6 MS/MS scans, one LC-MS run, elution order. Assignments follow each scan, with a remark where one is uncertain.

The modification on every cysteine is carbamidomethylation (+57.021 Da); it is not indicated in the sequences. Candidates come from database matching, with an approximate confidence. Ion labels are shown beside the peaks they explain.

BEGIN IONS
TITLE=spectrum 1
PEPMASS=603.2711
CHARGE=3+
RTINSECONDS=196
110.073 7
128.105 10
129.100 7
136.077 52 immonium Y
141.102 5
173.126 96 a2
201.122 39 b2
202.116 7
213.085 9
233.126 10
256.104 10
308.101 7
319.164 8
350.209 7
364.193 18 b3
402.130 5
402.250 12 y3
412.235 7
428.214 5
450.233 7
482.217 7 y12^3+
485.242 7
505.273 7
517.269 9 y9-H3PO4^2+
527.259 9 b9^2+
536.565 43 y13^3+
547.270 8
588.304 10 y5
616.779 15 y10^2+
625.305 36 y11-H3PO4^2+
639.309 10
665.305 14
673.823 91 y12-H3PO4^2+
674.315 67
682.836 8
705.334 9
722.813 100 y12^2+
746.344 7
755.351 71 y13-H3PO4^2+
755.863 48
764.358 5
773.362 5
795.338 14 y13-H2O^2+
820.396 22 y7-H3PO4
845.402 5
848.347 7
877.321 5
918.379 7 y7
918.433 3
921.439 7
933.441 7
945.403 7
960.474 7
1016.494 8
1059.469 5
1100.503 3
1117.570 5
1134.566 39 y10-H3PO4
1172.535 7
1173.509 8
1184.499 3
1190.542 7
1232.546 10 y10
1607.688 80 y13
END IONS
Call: TVYPDTGRYS[Phospho]GELNR (almost certain, 99%)

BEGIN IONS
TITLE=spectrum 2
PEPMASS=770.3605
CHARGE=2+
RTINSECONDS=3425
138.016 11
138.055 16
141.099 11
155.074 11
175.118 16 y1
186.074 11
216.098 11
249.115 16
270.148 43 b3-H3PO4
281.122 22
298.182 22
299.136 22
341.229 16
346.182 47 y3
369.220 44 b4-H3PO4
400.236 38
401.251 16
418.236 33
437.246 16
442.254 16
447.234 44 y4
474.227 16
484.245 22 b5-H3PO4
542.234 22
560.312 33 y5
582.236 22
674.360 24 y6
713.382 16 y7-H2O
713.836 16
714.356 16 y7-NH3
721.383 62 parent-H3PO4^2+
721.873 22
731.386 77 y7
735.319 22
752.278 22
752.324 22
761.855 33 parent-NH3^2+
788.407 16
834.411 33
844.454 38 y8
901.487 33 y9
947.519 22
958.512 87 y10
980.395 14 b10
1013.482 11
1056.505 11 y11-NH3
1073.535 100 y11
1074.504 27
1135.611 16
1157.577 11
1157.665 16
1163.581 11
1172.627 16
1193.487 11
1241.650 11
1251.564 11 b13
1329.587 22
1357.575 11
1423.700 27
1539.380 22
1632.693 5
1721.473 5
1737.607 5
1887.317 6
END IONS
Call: SLS[Phospho]VDGGLGNLTGNR (about even, 50%) / S[Phospho]LSVDGGLGNLTGNR (about even, 45%)
Positional isomers that this scan does not fully resolve.

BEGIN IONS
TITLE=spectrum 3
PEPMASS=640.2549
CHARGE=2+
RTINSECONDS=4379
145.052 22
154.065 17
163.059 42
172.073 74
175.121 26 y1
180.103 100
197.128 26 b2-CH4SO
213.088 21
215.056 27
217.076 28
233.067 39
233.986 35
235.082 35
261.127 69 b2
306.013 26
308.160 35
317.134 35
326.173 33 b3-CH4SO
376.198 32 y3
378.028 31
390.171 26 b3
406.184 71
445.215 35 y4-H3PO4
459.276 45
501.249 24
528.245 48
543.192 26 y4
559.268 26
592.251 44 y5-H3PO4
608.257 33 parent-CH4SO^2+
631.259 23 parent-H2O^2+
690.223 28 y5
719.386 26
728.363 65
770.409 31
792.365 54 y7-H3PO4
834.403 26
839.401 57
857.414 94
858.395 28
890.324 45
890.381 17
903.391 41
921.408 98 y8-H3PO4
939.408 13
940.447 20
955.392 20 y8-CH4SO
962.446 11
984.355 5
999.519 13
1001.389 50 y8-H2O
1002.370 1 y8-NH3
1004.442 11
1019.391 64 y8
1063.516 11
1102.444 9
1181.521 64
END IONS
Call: LM[Oxidation]ESLM[Oxidation]S[Phospho]SNR (highly likely, 85%) / LM[Oxidation]ESLM[Oxidation]SS[Phospho]NR (less likely, 15%)
Positional isomers that this scan does not fully resolve.

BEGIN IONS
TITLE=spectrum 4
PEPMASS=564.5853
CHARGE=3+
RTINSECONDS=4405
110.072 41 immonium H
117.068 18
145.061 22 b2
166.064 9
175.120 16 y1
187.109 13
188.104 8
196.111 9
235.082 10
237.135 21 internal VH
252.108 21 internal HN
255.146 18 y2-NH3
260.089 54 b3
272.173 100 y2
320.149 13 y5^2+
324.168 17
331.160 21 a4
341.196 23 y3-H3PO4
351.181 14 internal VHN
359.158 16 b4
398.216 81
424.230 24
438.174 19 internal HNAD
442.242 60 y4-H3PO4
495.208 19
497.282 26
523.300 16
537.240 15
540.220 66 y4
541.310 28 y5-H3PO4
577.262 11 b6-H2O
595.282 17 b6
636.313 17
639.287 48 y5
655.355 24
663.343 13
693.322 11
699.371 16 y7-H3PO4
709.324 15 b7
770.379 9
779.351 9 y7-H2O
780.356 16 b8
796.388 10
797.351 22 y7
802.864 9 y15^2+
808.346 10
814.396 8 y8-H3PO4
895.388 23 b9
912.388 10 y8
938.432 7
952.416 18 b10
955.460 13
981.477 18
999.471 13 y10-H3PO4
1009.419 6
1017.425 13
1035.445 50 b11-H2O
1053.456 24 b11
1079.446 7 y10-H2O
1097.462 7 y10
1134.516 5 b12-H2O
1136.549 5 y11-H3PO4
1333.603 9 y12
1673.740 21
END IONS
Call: SGDVVHNADGTVTS[Phospho]PR (almost certain, 99%)

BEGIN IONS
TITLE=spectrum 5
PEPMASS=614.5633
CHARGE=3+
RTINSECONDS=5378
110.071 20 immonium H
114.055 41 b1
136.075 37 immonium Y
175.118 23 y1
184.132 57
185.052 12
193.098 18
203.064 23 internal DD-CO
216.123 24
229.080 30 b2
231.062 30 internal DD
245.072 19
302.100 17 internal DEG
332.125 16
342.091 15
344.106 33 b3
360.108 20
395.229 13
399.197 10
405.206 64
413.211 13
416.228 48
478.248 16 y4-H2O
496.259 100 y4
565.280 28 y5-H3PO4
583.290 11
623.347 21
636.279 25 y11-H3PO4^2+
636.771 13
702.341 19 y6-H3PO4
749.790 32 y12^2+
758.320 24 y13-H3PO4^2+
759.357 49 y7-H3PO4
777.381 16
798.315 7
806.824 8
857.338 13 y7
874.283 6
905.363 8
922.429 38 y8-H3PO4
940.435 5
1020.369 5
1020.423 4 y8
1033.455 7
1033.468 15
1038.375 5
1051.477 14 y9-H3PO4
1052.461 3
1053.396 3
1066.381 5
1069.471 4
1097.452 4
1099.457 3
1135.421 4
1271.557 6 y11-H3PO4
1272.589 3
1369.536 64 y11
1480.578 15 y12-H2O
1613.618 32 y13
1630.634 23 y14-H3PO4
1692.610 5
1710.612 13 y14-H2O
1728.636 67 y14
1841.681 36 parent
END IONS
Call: [Acetyl]-ADDEGYEYGHS[Phospho]PSHR (almost certain, 98%)

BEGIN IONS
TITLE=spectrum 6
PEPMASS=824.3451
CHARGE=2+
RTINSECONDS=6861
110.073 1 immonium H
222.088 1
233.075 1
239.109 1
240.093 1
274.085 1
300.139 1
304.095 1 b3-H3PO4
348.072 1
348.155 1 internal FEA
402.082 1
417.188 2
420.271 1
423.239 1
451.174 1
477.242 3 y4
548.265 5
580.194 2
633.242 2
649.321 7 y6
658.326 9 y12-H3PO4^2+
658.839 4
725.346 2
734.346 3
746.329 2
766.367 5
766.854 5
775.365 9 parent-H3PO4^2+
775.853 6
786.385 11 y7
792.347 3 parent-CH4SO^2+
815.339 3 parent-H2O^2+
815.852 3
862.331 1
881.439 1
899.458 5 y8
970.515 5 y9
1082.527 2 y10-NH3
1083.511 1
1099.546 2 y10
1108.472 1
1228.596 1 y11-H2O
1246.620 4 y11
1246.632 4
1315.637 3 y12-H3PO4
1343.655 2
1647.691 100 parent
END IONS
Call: M[Oxidation]SS[Phospho]FEALHTATNSR (highly likely, 90%) / M[Oxidation]S[Phospho]SFEALHTATNSR (less likely, 5%)
Positional isomers that this scan does not fully resolve.

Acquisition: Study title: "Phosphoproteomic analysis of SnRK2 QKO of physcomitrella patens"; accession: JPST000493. Sample details: organism: Physcomitrella patens. Proteolysis: trypsin. For these measurements the instrument was TripleTOF 5600.